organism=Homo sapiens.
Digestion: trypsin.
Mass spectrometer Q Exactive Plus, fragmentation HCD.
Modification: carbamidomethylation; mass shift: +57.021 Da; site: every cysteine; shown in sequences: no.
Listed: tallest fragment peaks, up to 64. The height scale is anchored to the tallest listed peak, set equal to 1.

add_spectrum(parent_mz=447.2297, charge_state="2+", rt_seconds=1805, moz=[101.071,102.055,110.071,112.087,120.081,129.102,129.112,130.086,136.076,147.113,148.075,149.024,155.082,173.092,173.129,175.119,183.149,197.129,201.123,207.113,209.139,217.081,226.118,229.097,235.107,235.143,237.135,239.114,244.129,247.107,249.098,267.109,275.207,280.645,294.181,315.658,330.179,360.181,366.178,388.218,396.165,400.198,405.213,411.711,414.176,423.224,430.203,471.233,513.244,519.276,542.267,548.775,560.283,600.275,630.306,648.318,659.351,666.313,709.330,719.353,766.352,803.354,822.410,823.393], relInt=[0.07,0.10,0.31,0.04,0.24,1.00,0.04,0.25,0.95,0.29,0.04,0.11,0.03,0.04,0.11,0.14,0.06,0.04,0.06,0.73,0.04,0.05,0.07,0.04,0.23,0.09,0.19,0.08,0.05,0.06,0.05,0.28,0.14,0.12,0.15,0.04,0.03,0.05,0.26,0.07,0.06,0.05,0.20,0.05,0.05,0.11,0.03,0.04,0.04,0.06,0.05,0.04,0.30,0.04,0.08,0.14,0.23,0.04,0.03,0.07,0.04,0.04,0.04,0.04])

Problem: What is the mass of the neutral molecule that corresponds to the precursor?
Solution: 892.445 Da, which is the difference m/z − 1.00728 multiplied by 2.

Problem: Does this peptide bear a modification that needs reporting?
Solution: No modification to report.

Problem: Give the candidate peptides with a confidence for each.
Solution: AYVHEFK
Confidence in the match: 99%

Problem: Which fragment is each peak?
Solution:
immonium E: 102.055
immonium H: 110.071
immonium F: 120.081
y1-H2O: 129.102
y1-NH3: 130.086
immonium Y: 136.076
y1: 147.113
a2: 207.113
VH-CO internal: 209.139
b2: 235.107
VH internal: 237.135
HE-CO internal: 239.114
HE-H2O internal: 249.098
HE internal: 267.109
y4^2: 280.645
y2: 294.181
y5^2: 330.179
VHE internal: 366.178
HEF-H2O internal: 396.165
YVH internal: 400.198
y3-H2O: 405.213
y6^2: 411.711
HEF internal: 414.176
y3: 423.224
b4: 471.233
VHEF internal: 513.244
y4-H2O: 542.267
y4: 560.283
b5: 600.275
y5: 659.351
y6: 822.410